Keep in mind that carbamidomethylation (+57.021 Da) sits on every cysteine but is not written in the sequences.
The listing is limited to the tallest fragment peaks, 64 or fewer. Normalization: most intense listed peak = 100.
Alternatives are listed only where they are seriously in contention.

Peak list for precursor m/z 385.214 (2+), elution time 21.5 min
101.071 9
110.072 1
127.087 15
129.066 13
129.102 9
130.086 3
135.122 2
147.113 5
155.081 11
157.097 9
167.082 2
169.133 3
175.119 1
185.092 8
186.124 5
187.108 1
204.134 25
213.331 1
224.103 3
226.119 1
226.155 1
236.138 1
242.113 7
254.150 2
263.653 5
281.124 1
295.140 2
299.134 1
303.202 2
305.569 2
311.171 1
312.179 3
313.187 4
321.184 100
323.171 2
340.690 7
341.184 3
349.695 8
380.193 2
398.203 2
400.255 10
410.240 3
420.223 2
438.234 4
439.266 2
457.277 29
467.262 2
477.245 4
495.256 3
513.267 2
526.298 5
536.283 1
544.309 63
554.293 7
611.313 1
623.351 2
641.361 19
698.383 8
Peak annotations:
  147.113 y1 +K
  204.134 y2 +G
  303.202 y3 +V
  400.255 y4 +P
  457.277 y5 +G
  544.309 y6 +S
  641.361 y7 +P
  321.184 y7++
  698.383 y8 +G
  349.695 y8++
  129.066 b2 +AG
  226.119 b3 +P
  129.102 y1-H2O
  130.086 y1-NH3
  186.124 y2-H2O
  187.108 y2-NH3
  526.298 y6-H2O
  263.653 y6-H2O++
  623.351 y7-H2O
  312.179 y7-H2O++
  340.690 y8-H2O++
  341.184 y8-NH3++
  295.140 b4-H2O
  101.071 a2
  127.087 int. GP-CO
  155.081 int. GP
  157.097 int. VG
  167.082 int. PS-H2O
  185.092 int. PS
  224.103 int. GPS-H2O
  242.113 int. GPS
  254.150 int. GPV
  299.134 int. GPSG
  311.171 int. GPVG
  438.234 int. PSGPV
  495.256 int. PSGPVG
Sequences that fit:
- AGPSGPVGK	almost certain
Theoretical neutral mass: 768.4130 Da
Explained intensity: 89%
Taxon: Mus musculus
Neutral mass: 768.413 Da
Specificity: one end was not made by the enzyme
Order taken from the database: none

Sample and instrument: The sample was taken from Mus musculus. Experimental condition: treatment: pulsed SILAC heavy lysine diet. Proteolysis: trypsin. Precursor fragmentation: HCD.